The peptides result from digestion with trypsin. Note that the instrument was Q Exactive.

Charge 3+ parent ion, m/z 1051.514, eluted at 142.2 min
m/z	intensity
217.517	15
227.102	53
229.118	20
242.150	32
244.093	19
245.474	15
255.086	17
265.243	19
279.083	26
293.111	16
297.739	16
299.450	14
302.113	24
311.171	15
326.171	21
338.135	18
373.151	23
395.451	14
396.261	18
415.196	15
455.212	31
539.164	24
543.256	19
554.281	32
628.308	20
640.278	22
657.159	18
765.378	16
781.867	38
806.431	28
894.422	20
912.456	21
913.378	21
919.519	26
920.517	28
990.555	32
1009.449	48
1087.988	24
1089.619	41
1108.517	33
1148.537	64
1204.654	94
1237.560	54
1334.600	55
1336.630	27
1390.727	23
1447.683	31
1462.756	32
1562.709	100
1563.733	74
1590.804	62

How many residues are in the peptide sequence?
Number of residues: 28.

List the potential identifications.
IQLWGHAIAVDWAEPEVEVDEDTMATVK (prob. 99%)

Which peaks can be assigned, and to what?
b11	1204.654
b14	1590.804
y11	1237.560
int. EP	227.102
y9	1009.449
b10	1089.619
y14^2+	781.867
y10	1108.517
int. PEVEV	554.281
b2	242.150
b9	990.555
int. EPEV	455.212
b8 isotope	920.517
b7	806.431
y12	1336.630
b8	919.519
int. DW	302.113
int. DWA	373.151
b12	1390.727
int. PEV	326.171
y8	894.422
int. EV	229.118
y7	765.378

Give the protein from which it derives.
APOBEC1 complementation factor (A1CF, A0A671WUU6), residues 205 to 232.

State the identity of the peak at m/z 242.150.
m/z 242.150, ion b2, the first 2 residues (IQ), charge 1+.

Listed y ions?
y7, y8, y9, y10, y11, y12 and y14.

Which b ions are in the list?
b2, b7, b8, b9, b10, b11, b12 and b14.